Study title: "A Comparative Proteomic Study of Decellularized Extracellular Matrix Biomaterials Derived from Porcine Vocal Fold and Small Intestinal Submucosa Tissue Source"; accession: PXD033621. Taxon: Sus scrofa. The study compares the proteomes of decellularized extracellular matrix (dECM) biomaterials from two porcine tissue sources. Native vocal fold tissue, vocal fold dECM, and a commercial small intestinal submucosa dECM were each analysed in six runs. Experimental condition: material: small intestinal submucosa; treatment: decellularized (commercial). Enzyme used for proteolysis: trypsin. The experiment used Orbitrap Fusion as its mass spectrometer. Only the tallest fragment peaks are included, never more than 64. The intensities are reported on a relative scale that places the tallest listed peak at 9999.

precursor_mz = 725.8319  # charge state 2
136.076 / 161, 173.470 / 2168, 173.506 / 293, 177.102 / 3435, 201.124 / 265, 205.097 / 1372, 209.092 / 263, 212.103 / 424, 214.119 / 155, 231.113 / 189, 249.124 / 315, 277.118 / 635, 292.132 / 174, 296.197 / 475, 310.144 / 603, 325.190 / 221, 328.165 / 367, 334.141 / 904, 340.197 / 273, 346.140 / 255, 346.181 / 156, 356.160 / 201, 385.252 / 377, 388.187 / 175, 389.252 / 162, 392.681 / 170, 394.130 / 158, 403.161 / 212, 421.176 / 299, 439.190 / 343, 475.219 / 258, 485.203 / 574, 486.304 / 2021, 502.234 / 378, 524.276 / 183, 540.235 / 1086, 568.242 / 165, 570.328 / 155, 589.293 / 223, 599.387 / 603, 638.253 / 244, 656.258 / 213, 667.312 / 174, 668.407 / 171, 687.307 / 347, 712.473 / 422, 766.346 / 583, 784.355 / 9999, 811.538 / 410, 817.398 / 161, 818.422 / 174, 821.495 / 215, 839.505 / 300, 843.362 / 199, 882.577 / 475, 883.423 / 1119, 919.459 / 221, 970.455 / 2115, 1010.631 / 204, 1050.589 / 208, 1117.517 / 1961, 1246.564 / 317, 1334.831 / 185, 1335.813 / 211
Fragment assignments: 310.144 y2 +M[Dioxidation]K | 439.190 y3 +E | 540.235 y4 +T | 687.307 y5 +F | 784.355 y6 +P | 392.681 y6²⁺ | 883.423 y7 +V | 970.455 y8 +S | 1117.517 y9 +F | 1246.564 y10 +E | 205.097 b2 +GF | 334.141 b3 +E | 568.242 b5 +FS | 667.312 b6 +V | 292.132 y2-H2O | 421.176 y3-H2O | 766.346 y6-H2O | 177.102 a2 | 231.113 FT-H2O internal | 249.124 FT internal | 277.118 FE internal | 394.130 TEM[Dioxidation] internal | 475.219 PFTE internal | 638.253 PFTEM[Dioxidation] internal
Assignment: GFEFSVPFTEM[Dioxidation]K (0.90)
Modified residues: dioxidation on M11
Molecular formula: C67H95N13O21S
Theoretical neutral mass: 1449.6486 Da
Error: +0.4 ppm
Cleavages seen: 9 of 11
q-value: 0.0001
Precursor neutral mass: 1449.649 Da